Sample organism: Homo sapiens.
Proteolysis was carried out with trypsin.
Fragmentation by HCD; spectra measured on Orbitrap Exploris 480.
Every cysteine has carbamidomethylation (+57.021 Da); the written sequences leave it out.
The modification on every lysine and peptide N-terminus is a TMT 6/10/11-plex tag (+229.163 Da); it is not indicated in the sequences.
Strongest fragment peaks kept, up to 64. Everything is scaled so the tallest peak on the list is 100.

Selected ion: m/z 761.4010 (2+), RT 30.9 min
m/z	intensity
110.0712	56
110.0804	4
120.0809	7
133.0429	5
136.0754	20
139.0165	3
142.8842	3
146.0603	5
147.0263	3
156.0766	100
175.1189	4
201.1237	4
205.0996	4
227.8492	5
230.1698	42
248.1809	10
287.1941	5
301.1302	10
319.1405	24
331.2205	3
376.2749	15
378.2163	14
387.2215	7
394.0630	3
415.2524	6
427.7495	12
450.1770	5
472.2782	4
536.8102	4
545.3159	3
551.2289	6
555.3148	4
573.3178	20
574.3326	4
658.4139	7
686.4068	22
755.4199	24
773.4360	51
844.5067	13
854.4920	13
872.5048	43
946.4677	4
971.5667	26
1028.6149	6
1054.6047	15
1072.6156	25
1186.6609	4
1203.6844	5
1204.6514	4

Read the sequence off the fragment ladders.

From precursor m/z 761.4010 and charge 2+, the neutral mass comes to 1520.787 Da.

From a start of water plus a proton (19.018), the y ions read from the C-terminal end:
y1 156.0766: +137.0588 = H
y2 319.1405: +163.0639 = Y
y3 450.1770: +131.0365 = M
y4 551.2289: +101.0519 = T
Mass difference, last y ion to MH+: 970.57 = a gap, left open

We read the b series from the N-terminus, starting from a proton (1.007):
b1 287.1941: +286.1868 = G with the terminal +229.16
b2 415.2524: +128.0583 = Q
b3 472.2782: +57.0258 = G
b4 573.3178: +101.0396 = T
b5 686.4068: +113.0890 = L/I
b6 773.4360: +87.0292 = S
b7 872.5048: +99.0688 = V
b8 971.5667: +99.0619 = V
b9 1072.6156: +101.0489 = T
Taking water and the last b ion from MH+ leaves 431.17 = a gap, left open

The matched peptide is GQGTLSVVTMYH, calculated mass 1520.786 Da. These steps cannot tell L from I.

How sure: high, 99%
Peak labels: 110.0712: immonium H, 136.0754: immonium Y, 156.0766: y1, 201.1237: int LS, 230.1698: cleaved tag, 287.1941: b1, 301.1302: y2-H2O, 319.1405: y2, 387.2215: int SVVT, 415.2524: b2, 450.1770: y3, 472.2782: b3, 551.2289: y4, 555.3148: b4-H2O, 573.3178: b4, 658.4139: a5, 686.4068: b5, 755.4199: b6-H2O, 773.4360: b6, 844.5067: a7, 854.4920: b7-H2O, 872.5048: b7, 971.5667: b8, 1054.6047: b9-H2O, 1072.6156: b9, 1203.6844: b10